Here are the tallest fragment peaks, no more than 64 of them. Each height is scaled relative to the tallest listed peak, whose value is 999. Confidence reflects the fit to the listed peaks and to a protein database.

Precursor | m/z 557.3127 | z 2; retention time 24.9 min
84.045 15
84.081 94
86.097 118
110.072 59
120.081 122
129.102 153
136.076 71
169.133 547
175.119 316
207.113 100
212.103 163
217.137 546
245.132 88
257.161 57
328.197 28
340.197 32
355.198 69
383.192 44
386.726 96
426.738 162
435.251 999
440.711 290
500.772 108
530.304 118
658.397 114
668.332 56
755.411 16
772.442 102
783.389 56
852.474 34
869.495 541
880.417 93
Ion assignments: [(175.119, "y1"), (530.304, "y4"), (658.397, "y5"), (772.442, "y6"), (386.726, "y6²⁺"), (869.495, "y7"), (435.251, "y7²⁺"), (500.772, "y8²⁺"), (245.132, "b2"), (755.411, "y6-NH3"), (852.474, "y7-NH3"), (426.738, "y7-NH3²⁺"), (217.137, "a2"), (212.103, "internal-PN"), (257.161, "internal-KQ"), (340.197, "internal-PNK"), (84.045, "imm Q-NH3"), (84.081, "imm K-NH3"), (86.097, "imm L/I")]
Best candidate: LMPNKQNLR
Estimated probability: 0.99
Share of listed intensity explained: 69%; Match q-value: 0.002; Source protein: RNA-binding protein 33 (Rbm33, Q9CXK9); Organism: Mus musculus; Precursor neutral mass: 1112.611 Da

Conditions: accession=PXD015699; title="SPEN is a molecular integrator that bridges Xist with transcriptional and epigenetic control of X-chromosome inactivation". Material from Mus musculus was analysed. Sample details: material: nuclear extract; extract: GFP-trap immunoprecipitate. The sample was digested using trypsin. Instrument: Q Exactive HF-X (fragmentation by HCD).